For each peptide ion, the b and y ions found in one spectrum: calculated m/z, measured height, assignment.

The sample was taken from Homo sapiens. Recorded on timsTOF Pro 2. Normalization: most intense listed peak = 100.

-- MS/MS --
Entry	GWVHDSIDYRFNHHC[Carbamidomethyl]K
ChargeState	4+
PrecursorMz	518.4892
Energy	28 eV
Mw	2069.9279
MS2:
307.143   22 (y2)
421.690   61 (y6++)
444.202   100 (y3)
480.235   50 (b4)
581.261   27 (y4)
581.272   61 (y8++)
595.262   34 (b5)
638.786   10 (y9++)
682.294   19 (b6)
688.823   37 (b11++)
738.844   38 (y11++)
796.357   35 (y12++)
910.405   30 (b8)

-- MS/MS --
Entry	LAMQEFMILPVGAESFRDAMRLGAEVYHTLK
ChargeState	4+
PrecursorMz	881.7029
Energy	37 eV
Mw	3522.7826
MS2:
361.245   42 (y3)
444.228   32 (b4)
445.243   24 (y7++)
573.270   55 (b5)
720.339   38 (b6)
851.379   99 (b7)
880.467   100 (y15++)
964.463   33 (b8)
1224.129   52 (y22++)
1402.733   67 (y25++)

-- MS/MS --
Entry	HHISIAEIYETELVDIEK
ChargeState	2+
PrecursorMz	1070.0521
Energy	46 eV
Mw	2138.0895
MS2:
275.125   100 (b2)
388.209   51 (b3)
504.266   50 (y4)
588.325   53 (b5)
659.362   80 (b6)
788.405   56 (b7)
901.489   41 (b8)
1064.552   55 (b9)
1193.595   52 (b10)
1238.615   52 (y10)
1635.838   22 (b14)

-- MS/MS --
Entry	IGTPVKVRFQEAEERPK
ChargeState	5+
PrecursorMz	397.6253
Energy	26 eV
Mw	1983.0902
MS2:
400.267   64 (y3)
468.282   100 (b5)
529.309   90 (y4)
658.352   48 (y5)
694.868   96 (y11++)
728.401   57 (b13++)
758.915   94 (y12++)
808.449   95 (y13++)
858.432   52 (y7)
1133.559   74 (y9)

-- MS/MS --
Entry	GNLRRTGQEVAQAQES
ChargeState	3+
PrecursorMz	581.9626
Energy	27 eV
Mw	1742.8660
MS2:
442.246   46 (b8++)
506.768   74 (b9++)
556.302   50 (b10++)
591.821   8 (b11++)
655.850   87 (b12++)
691.368   57 (b13++)
755.398   100 (b14++)
755.427   40 (b7)
819.919   97 (b15++)